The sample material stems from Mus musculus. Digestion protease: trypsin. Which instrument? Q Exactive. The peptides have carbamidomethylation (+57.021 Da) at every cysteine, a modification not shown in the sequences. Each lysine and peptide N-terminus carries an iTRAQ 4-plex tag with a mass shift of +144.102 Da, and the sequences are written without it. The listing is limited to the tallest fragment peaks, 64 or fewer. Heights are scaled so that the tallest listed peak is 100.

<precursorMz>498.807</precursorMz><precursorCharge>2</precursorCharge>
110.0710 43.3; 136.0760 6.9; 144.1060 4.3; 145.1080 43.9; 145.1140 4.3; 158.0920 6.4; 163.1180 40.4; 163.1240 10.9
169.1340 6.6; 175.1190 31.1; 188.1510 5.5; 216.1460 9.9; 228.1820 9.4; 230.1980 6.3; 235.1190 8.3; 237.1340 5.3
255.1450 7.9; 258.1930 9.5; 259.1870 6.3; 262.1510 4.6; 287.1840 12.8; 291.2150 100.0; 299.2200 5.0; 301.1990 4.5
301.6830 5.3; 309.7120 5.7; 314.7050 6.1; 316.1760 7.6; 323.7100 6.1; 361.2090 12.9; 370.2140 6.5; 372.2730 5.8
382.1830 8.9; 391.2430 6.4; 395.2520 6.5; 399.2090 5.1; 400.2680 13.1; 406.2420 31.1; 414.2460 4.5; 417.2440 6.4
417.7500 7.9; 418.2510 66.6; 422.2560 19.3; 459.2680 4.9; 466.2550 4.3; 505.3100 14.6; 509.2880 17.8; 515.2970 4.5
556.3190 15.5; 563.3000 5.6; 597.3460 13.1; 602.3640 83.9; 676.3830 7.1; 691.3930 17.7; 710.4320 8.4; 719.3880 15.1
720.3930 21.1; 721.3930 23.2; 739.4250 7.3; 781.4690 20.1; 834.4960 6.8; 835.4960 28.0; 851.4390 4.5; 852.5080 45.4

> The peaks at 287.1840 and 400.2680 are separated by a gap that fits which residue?
Here the gap is 113.0840, a match for leucine or isoleucine (L/I) with its residue mass of 113.0841.

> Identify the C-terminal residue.
The residue is arginine (R).

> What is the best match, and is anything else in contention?
1. AAIVVHSR | 98%

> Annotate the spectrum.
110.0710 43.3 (imm. H); 136.0760 6.9 (unknown); 144.1060 4.3 (unknown); 145.1080 43.9 (intact tag); 145.1140 4.3 (unknown); 158.0920 6.4 (y1-NH3); 163.1180 40.4 (unknown); 163.1240 10.9 (unknown)
169.1340 6.6 (unknown); 175.1190 31.1 (y1); 188.1510 5.5 (a1); 216.1460 9.9 (b1); 228.1820 9.4 (unknown); 230.1980 6.3 (unknown); 235.1190 8.3 (unknown); 237.1340 5.3 (unknown)
255.1450 7.9 (unknown); 258.1930 9.5 (unknown); 259.1870 6.3 (a2); 262.1510 4.6 (y2); 287.1840 12.8 (b2); 291.2150 100.0 (unknown); 299.2200 5.0 (unknown); 301.1990 4.5 (unknown)
301.6830 5.3 (unknown); 309.7120 5.7 (unknown); 314.7050 6.1 (unknown); 316.1760 7.6 (unknown); 323.7100 6.1 (unknown); 361.2090 12.9 (unknown); 370.2140 6.5 (unknown); 372.2730 5.8 (a3)
382.1830 8.9 (y3-NH3); 391.2430 6.4 (unknown); 395.2520 6.5 (unknown); 399.2090 5.1 (y3); 400.2680 13.1 (b3); 406.2420 31.1 (unknown); 414.2460 4.5 (unknown); 417.2440 6.4 (unknown)
417.7500 7.9 (unknown); 418.2510 66.6 (unknown); 422.2560 19.3 (unknown); 459.2680 4.9 (unknown); 466.2550 4.3 (unknown); 505.3100 14.6 (unknown); 509.2880 17.8 (unknown); 515.2970 4.5 (unknown)
556.3190 15.5 (unknown); 563.3000 5.6 (unknown); 597.3460 13.1 (y5); 602.3640 83.9 (unknown); 676.3830 7.1 (unknown); 691.3930 17.7 (unknown); 710.4320 8.4 (y6); 719.3880 15.1 (unknown)
720.3930 21.1 (unknown); 721.3930 23.2 (unknown); 739.4250 7.3 (unknown); 781.4690 20.1 (y7); 834.4960 6.8 (unknown); 835.4960 28.0 (unknown); 851.4390 4.5 (unknown); 852.5080 45.4 (unknown)

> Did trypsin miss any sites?
No.